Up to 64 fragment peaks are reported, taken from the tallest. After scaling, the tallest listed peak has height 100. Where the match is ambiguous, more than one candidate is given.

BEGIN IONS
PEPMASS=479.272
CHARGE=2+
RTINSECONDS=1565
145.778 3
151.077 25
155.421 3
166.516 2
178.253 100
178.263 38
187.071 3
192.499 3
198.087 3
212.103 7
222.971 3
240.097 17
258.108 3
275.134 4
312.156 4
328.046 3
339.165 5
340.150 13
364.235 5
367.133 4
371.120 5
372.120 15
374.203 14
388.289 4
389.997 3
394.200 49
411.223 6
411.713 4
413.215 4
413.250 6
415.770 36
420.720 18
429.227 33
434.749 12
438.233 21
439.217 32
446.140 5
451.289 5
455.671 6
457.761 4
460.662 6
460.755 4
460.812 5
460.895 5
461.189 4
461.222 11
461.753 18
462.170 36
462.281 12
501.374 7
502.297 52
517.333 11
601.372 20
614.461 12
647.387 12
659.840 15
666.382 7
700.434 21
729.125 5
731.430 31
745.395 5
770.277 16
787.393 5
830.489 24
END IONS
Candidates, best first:
1. QEVVKVGQA - confident
Elemental formula: C41H72N12O14
Calculated monoisotopic mass: 956.5291 Da
Bonds covered: 6 of 8
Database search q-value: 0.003
Protein's organism: Homo sapiens
Neutral mass: 956.529 Da
Order not shown by the fragments: Q1-E2, G7-Q8
Matched peaks:
240.097,b2-H2O+
258.108,b2+
275.134,y3+
339.165,b3-H2O+
340.150,b3-NH3+
374.203,y4+
413.250,KVGQ internal
434.749,b8++
438.233,b4-H2O+
439.217,b4-NH3+
502.297,y5+
601.372,y6+
666.382,b6-NH3+
700.434,y7+

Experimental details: Sample origin: Homo sapiens. Sample conditions: material: brain tumor tissue; clinical group: medulloblastoma; extract: HLA class I immunoprecipitation (W6/32). Keep in mind that nobody digested this sample with a protease before measuring it. Acquisition details: instrument Orbitrap Fusion Lumos, fragmentation CID.